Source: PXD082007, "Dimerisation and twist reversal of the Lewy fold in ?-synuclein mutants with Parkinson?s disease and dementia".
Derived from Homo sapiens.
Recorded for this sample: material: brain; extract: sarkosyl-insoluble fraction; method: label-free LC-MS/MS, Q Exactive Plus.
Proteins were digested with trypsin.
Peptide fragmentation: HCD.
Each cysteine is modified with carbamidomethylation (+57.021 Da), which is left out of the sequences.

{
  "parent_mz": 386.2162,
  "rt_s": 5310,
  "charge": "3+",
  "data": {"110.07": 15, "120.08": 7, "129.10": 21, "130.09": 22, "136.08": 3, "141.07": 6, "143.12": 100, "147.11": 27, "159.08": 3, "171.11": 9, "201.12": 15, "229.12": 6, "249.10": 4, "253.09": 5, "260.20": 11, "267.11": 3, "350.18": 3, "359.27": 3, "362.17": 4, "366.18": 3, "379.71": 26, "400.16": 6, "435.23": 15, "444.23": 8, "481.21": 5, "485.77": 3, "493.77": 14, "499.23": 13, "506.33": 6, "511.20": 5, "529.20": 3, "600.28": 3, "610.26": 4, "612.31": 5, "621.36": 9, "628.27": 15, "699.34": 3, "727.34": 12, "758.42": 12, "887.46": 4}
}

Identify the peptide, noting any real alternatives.
GIVEHDFVIK (almost certain)

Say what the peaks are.
110.07  immonium H
120.08  immonium F
129.10  y1-H2O
130.09  y1-NH3
143.12  a2
147.11  y1
171.11  b2
201.12  internal VE-CO
229.12  internal VE
249.10  internal EH-H2O
253.09  internal HD
260.20  y2
267.11  internal EH
359.27  y3
362.17  internal DFV
366.18  internal VEH
379.71  y6^2+
400.16  internal HDF
435.23  y7-H2O^2+
444.23  y7^2+
481.21  internal VEHD
493.77  y8^2+
499.23  internal HDFV
506.33  y4
529.20  internal EHDF
621.36  y5
758.42  y6
887.46  y7

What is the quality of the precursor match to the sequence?
The calculated m/z equals 386.2169; accordingly, the error equals -1.8 ppm.

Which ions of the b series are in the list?
b2.

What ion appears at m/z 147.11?
m/z: 147.11 | Ion: y1 | Description: the last residue (K), charge 1+